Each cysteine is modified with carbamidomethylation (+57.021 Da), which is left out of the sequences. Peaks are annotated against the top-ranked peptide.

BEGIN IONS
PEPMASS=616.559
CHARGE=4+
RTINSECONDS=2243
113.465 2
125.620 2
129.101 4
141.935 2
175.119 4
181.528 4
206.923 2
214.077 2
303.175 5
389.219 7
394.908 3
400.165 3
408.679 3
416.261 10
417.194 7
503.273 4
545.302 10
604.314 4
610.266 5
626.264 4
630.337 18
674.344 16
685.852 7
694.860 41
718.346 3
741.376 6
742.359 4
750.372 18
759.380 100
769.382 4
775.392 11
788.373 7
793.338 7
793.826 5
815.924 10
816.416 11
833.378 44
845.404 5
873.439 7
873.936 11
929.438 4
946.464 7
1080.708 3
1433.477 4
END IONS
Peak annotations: 175.119 -> y1, 303.175 -> y2, 416.261 -> y3, 545.302 -> y4, 674.344 -> y5, 775.392 -> y6, 630.337 -> y10++, 694.860 -> y11++, 759.380 -> y12++, 815.924 -> y13++, 873.439 -> y14++, 389.219 -> b3, 604.314 -> b5, 718.346 -> b6, 833.378 -> b7, 417.194 -> b7++, 946.464 -> b8, 788.373 -> b13++, 685.852 -> y11-H2O++, 750.372 -> y12-H2O++, 769.382 -> b7-CH4SO, 408.679 -> b7-NH3++, 929.438 -> b8-NH3, 873.936 -> y14++ isotope
Likeliest peptide: KLM(ox)NTNDLEESRQLTEEIQR, 0.99
PTMs: oxidation on M3 | Formula: C100H171N31O39S | Monoisotopic mass: 2462.2071 Da | Intensity explained: 81% | Backbone bonds with an ion: 14 of 19 | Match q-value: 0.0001 | Protein match: Legumain (LGMN, Q99538) | Precursor neutral mass: 2462.207 Da

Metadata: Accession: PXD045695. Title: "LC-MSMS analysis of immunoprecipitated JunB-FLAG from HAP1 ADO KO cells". Sample organism: Homo sapiens. The sample: strain: HAP1; material: cells; genotype: ADO knockout, transfected with JUNB-FLAG plasmid; health: chronic myelogenous leukemia derived cell line; treatment: non-targeting control siRNA; dose: 25 nM siRNA; medium: IMDM; extract: JUNB-FLAG immunoprecipitation (Flag-Trap), Arg-C digest. Spectra were recorded on Orbitrap Eclipse using HCD fragmentation.